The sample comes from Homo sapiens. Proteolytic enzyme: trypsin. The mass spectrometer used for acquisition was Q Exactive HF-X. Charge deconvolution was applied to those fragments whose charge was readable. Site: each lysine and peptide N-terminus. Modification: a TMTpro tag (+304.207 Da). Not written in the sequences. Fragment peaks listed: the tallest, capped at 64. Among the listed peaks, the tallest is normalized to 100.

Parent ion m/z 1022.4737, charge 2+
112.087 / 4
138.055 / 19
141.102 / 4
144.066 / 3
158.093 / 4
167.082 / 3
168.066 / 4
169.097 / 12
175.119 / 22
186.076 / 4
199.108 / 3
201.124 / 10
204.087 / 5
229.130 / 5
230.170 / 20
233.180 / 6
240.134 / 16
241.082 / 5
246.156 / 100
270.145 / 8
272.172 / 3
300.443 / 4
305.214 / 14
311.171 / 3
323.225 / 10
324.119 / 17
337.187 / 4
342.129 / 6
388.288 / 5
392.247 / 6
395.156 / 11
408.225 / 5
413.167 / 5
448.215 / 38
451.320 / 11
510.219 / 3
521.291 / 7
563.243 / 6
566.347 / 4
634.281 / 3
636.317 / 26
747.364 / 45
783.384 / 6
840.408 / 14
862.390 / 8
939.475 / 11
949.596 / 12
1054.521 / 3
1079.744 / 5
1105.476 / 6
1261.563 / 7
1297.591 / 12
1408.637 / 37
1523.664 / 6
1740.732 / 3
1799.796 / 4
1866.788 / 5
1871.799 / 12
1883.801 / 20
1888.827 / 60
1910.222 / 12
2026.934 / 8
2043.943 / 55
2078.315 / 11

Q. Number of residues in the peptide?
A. It contains 16 residues.

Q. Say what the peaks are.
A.
246.16 → y2
2043.94 → parent
747.36 → y7
448.22 → y4
1408.64 → y13
636.32 → b3
175.12 → y1
840.41 → b5
305.21 → intact tag
1297.59 → b9
939.48 → b6
862.39 → y8
1261.56 → y12
521.29 → b2
783.38 → b4
1523.66 → y14
392.25 → b1
563.24 → y5
1105.48 → y10
229.13 → y2-NH3
158.09 → y1-NH3
112.09 → imm(R-NH3)
634.28 → y6

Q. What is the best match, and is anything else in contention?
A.
1) SEDFGVNEDLADSDAR - 0.99

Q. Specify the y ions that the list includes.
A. y1, y2, y4, y5, y6, y7, y8, y10, y12, y13 and y14.

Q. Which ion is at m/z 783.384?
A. The ion b4 accounts for m/z 783.384: the first 4 residues (SEDF), charge 1+.

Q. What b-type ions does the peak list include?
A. b1, b2, b3, b4, b5, b6 and b9.